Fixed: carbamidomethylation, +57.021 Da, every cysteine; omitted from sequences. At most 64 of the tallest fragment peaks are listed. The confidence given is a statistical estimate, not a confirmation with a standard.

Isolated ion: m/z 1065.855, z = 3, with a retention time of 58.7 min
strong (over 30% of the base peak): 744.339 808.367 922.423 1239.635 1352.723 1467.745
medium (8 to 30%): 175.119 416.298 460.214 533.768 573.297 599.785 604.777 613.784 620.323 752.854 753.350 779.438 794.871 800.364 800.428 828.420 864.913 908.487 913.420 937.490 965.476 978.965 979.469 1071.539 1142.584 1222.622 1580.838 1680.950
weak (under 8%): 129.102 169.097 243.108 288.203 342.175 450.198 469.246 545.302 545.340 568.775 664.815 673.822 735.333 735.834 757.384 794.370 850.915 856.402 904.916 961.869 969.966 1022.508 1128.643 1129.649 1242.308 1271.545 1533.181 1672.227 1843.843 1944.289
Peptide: STDRLPSAHTCFNQLDLPAYESFEKLR (near certain)
Modifications: only the fixed ones
Share of listed intensity explained: 77%
Bond coverage: 20 of 26
Protein's organism: Homo sapiens
Fragment matches: 169.097: PA internal, 175.119: y1, 243.108: NQ internal, 288.203: y2, 416.298: y3, 460.214: b4, 533.768: b10 2+, 545.302: a5, 545.340: y4, 573.297: b5, 604.777: b11-H2O 2+, 613.784: b11 2+, 620.323: y10 2+, 735.333: b13-H2O 2+, 735.834: b13-H2O 2+ isotope, 744.339: b13 2+, 757.384: b7, 779.438: y6, 800.428: a8, 808.367: b14 2+, 828.420: b8, 856.402: b15-NH3 2+, 864.913: b15 2+, 908.487: y7, 913.420: b16-H2O 2+, 922.423: b16 2+, 937.490: a9, 965.476: b9, 969.966: b17-H2O 2+, 978.965: b17 2+, 979.469: b17 2+ isotope, 1071.539: y8, 1142.584: y9, 1239.635: y10, 1352.723: y11, 1467.745: y12, 1580.838: y13, 1843.843: b16

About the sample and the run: This sample is of Homo sapiens origin. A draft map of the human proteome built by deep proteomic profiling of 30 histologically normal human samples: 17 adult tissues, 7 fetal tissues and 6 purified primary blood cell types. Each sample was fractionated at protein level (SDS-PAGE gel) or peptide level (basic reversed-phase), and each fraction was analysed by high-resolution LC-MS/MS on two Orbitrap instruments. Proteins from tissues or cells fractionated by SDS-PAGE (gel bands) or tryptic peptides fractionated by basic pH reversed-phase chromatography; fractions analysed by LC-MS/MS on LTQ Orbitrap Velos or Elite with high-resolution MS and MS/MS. Experimental condition: clinical group: histologically normal; time: fetal; material: ovary; extract: basic reversed-phase peptide fractionation; method: basic reversed-phase fractionation, LTQ Orbitrap Elite; fraction: 19. Cleaved with trypsin. MS/MS fragmentation: HCD.